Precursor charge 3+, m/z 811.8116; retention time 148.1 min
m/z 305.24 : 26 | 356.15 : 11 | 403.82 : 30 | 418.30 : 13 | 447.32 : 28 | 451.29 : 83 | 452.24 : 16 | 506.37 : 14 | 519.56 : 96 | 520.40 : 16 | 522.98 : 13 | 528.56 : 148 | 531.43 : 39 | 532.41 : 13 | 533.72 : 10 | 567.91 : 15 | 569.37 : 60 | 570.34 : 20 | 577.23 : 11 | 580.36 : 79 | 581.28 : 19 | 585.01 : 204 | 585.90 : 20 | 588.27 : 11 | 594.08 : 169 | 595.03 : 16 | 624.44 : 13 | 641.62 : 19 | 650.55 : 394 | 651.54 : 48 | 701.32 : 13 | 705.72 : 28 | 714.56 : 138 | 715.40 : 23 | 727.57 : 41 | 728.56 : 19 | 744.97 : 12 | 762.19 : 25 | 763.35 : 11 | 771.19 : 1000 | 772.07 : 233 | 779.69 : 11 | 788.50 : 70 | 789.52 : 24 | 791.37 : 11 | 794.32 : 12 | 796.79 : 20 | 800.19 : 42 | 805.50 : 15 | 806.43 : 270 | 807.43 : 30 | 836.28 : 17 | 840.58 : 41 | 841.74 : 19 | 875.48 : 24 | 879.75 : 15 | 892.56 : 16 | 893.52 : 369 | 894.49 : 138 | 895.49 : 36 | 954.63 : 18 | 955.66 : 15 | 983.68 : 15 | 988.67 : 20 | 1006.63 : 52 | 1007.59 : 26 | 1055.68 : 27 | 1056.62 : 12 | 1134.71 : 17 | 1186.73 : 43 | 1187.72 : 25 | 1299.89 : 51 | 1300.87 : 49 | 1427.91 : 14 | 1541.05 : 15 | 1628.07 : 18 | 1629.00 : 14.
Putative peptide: [TMTpro]-LLPVINTMLQLSPEEK[TMTpro] [high]
Mods: a TMTpro tag on the N-terminus and a TMTpro tag on K16; Calculated monoisotopic mass: 2432.4210 Da; Matched intensity: 78%; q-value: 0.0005; Order taken from the database: L1-L2, P3-V4, N6-T7, P13-E14
Peak identities:
  403.82 y4++
  447.32 y5++
  451.29 y1
  452.24 y1 iso1
  519.56 b7-H2O++
  528.56 b7++
  531.43 b2
  532.41 b2 iso1
  580.36 y2
  581.28 y2 iso1
  585.01 b8-H2O++
  594.08 b8++
  650.55 b9++
  714.56 b10++
  727.57 b4
  728.56 b4 iso1
  762.19 b11-H2O++
  771.19 b11++
  806.43 y4
  807.43 y4 iso1
  840.58 b5
  841.74 b5 iso1
  875.48 y5-H2O
  893.52 y5
  894.49 y5 iso1
  988.67 y6-H2O
  1006.63 y6
  1007.59 y6 iso1
  1055.68 b7
  1056.62 b7 iso1
  1186.73 b8
  1187.72 b8 iso1
  1299.89 b9
  1300.87 b9 iso1
  1427.91 b10

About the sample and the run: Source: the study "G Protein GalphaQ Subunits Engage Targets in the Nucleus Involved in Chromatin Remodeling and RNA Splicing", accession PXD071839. Source organism: Homo sapiens. Experimental condition: strain: HEK293A; material: cells; extract: streptavidin pulldown of biotinylated proteins; multiplexed conditions: Galphaq(Q209L)-TurboID, Galphaq(wild type)-TurboID, TurboID-CaaX control. Enzyme used for proteolysis: trypsin. Setup: Orbitrap Fusion, CID. Low-resolution MS/MS; allow 0.5 m/z on fragment masses.